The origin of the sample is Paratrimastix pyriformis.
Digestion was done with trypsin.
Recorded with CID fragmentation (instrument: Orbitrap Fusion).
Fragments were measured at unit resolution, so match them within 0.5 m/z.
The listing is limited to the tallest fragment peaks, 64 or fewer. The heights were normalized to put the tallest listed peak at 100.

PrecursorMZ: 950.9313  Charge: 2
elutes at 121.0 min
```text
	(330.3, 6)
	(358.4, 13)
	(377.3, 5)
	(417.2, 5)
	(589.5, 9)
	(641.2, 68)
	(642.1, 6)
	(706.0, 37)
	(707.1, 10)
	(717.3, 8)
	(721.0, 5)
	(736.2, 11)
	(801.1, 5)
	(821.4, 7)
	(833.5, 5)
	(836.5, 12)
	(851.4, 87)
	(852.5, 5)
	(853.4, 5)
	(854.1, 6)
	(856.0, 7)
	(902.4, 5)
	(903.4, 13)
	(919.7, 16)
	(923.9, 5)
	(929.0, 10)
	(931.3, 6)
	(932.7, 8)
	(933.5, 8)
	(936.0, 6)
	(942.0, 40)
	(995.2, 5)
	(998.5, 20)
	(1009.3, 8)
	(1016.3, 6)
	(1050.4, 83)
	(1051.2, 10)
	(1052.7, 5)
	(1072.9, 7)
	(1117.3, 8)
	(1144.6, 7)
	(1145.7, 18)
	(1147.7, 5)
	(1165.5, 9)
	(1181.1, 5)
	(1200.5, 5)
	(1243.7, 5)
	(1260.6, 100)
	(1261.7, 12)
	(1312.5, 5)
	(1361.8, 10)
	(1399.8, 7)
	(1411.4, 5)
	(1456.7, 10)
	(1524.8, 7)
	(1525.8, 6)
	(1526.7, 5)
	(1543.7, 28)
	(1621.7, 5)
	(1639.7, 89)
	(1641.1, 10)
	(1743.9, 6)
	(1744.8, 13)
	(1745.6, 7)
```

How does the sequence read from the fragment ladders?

The precursor ion (m/z 950.9313, charge 2+) has a neutral mass of 1899.848 Da.

y series read C-terminus first; origin at water plus a proton (19.018):
y ion 377.3: +358.3 = a gap, not read here
y ion 641.2: +263.9 = a gap, perhaps T + Y
y ion 903.4: +262.2 = a gap, perhaps D + F, or D + M(+15.99), or M + M, or V + Y
y ion 1050.4: +147.0 = F
y ion 1165.5: +115.1 = D
y ion 1312.5: +147.0 = F
y ion 1399.8: +87.3 = S
y ion 1456.7: +56.9 = G
y ion 1543.7: +87.0 = S
The gap from the last y ion to the whole peptide (MH+) is 357.2, which corresponds to Q with the terminal +229.16

Series: b; read from: N-terminus; start: a proton (1.007):
b1 358.4: +357.4 = Q with the terminal +229.16
b ion 589.5: +231.1 = a gap, perhaps A + C(+57.02)
b ion 736.2: +146.7 = F
b ion 851.4: +115.2 = D
b ion 998.5: +147.1 = F
b ion 1145.7: +147.2 = F
b ion 1260.6: +114.9 = D
b ion 1361.8: +101.2 = T
b ion 1524.8: +163.0 = Y
b ion 1639.7: +114.9 = D
Whole peptide (MH+, less water) minus the last b ion: 243.1 = a gap, perhaps D + Q, or E + N, or G + W, or R + S

Putting the steps together: [TMT6plex]-QSGSFDFFDTYD[gap 243.1]. This is not a full sequence.

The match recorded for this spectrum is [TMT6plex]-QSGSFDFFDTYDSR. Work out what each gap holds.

243.1: SR, 243.133 by calculation
Its calculated mass is 1899.848 Da, and the precursor gives 1899.848.

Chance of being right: 99%
Ions assigned:
y3	377.3
y5	641.2
y7	903.4
y8	1050.4
y9	1165.5
y10	1312.5
y11	1399.8
y12	1456.7
y13	1543.7
b1	358.4
b4	589.5
b5	736.2
b6	851.4
b7	998.5
b8	1145.7
b9	1260.6
b10	1361.8
b11	1524.8
b12	1639.7
b6-18	833.5
b9-17	1243.7
b12-18	1621.7
a1	330.3
a2	417.2
parent-18^2	942.0
y5 isotope	642.1
b6 isotope	852.5
y8 isotope	1051.2
b9 isotope	1261.7
b11 isotope	1525.8